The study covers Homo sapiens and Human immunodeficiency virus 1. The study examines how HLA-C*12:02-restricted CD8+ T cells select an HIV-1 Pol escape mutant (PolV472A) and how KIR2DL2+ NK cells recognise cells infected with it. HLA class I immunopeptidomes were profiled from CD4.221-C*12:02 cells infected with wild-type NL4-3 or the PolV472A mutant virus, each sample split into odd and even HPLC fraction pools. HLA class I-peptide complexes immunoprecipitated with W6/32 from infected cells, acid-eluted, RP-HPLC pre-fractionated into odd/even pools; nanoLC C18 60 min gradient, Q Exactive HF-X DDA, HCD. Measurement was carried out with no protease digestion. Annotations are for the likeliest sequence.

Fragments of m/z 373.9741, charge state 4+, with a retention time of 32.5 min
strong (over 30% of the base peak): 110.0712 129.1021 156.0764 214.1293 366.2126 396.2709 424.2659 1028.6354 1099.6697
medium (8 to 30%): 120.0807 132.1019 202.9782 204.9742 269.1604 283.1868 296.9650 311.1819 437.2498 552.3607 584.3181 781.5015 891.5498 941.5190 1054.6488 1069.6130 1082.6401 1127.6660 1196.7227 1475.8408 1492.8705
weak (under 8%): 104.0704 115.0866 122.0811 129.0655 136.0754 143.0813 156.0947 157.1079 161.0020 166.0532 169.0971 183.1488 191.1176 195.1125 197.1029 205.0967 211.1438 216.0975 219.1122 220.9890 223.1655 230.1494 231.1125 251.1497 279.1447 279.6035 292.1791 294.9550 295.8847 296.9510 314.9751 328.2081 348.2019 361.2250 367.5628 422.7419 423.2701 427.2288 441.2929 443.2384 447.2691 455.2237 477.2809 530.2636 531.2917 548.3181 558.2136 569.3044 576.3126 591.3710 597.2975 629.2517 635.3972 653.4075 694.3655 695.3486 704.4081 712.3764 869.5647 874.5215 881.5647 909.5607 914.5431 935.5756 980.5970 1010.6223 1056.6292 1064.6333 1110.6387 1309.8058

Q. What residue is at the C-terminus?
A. Histidine, symbol H.

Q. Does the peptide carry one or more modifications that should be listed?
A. No modifications to list.

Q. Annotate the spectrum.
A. {"y1 +H": 156.0764, "y2 +I": 269.1604, "y3 +P": 366.2126, "y4 +A": 437.2498, "y5 +F": 584.3181, "y6 +Q": 712.3764, "y8 +TK": 941.5190, "y9 +K": 1069.6130, "b2 +RG": 214.1293, "b3 +P": 311.1819, "b3++": 156.0947, "b4 +I": 424.2659, "b5 +K": 552.3607, "b6 +T": 653.4075, "b7 +K": 781.5015, "b8 +Q": 909.5607, "b9 +F": 1056.6292, "b10 +A": 1127.6660, "y2-H2O": 251.1497, "y3-H2O": 348.2019, "y6-NH3": 695.3486, "b2-NH3": 197.1029, "b6-H2O": 635.3972, "b8-H2O": 891.5498, "b10-NH3": 1110.6387, "a3": 283.1868, "a4": 396.2709, "a8": 881.5647, "a9": 1028.6354, "a10": 1099.6697, "precursor": 1492.8705, "AP internal": 169.0971, "PI-CO internal": 183.1488, "FA-CO internal": 191.1176, "PI internal": 211.1438, "FA internal": 219.1122, "KT internal": 230.1494, "H immonium": 110.0712, "F immonium": 120.0807}

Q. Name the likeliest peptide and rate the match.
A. RGPIKTKQFAPIH
ID confidence: 99%
Alternatives: -

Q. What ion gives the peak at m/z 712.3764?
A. The peak at m/z 712.3764 is assigned to y6, which represents the last 6 residues (QFAPIH), charge 1+.

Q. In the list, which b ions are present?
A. b2, b3, b4, b5, b6, b7, b8, b9 and b10.

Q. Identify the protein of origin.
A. ATP synthase F(1) complex subunit beta, mitochondrial (ATP5F1B, P06576, Homo sapiens), residues 155 to 167.